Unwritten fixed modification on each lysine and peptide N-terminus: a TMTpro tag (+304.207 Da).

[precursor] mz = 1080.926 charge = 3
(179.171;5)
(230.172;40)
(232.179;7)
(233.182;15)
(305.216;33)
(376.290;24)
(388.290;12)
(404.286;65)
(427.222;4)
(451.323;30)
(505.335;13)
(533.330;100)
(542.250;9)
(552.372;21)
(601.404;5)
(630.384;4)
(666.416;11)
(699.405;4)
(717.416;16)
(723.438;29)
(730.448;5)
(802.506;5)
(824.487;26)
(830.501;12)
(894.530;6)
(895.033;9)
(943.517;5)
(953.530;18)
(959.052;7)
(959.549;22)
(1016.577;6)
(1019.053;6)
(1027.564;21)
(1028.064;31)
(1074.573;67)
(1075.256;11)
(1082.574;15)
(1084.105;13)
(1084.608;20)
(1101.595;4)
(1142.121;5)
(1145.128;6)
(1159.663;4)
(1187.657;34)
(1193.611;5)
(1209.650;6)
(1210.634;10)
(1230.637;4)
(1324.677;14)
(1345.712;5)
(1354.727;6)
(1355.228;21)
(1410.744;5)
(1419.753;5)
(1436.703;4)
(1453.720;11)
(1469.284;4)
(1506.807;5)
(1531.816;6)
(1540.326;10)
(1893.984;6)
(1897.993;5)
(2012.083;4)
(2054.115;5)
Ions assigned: 451.323 (y1 +K); 552.372 (y2 +T); 666.416 (y3 +N); 723.438 (y4 +G); 824.487 (y5 +T); 953.530 (y6 +E); 1082.574 (y7 +E); 1210.634 (y8 +Q); 1324.677 (y9 +N); 1453.720 (y10 +E); 943.517 (y11²⁺ +K); 2054.115 (y13 +PA); 1027.564 (y13²⁺); 1084.105 (y14²⁺ +L); 1354.727 (y19²⁺); 404.286 (b1 +V); 533.330 (b2 +E); 630.384 (b3 +P); 717.416 (b4 +S); 830.501 (b5 +L); 959.549 (b6 +E); 1074.573 (b7 +D); 1187.657 (b8 +L); 894.530 (b11²⁺ +PAK); 959.052 (b12²⁺ +E); 1193.611 (y8-NH3); 1436.703 (y10-NH3); 1019.053 (y13-NH3²⁺); 1345.712 (y19-H2O²⁺); 1410.744 (y20-NH3²⁺); 699.405 (b4-H2O); 376.290 (a1); 505.335 (a2); 802.506 (a5); 1159.663 (a8); 1075.256 (p-NH3³⁺); 427.222 (EPSL internal); 542.250 (PSLED internal); 601.404 (PAK internal); 730.448 (PAKE internal); 305.216 (whole tag); 895.033 (b11²⁺+i); 1028.064 (y13²⁺+i); 1084.608 (y14²⁺+i)
Peptide candidates:
* VEPSLEDLPAKENQEETGNTK	very high, 99%
Theoretical neutral mass: 3239.7343 Da | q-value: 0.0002 | Protein match: Ermin (Ermn, Q5EBJ4) | Taxon: Mus musculus

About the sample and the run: Sample from Mus musculus. Conditions of this sample: run type: fraction series; material: cerebellum; fraction: 54. Protease used: trypsin. Fragmentation by HCD; spectra measured on Orbitrap Exploris 480.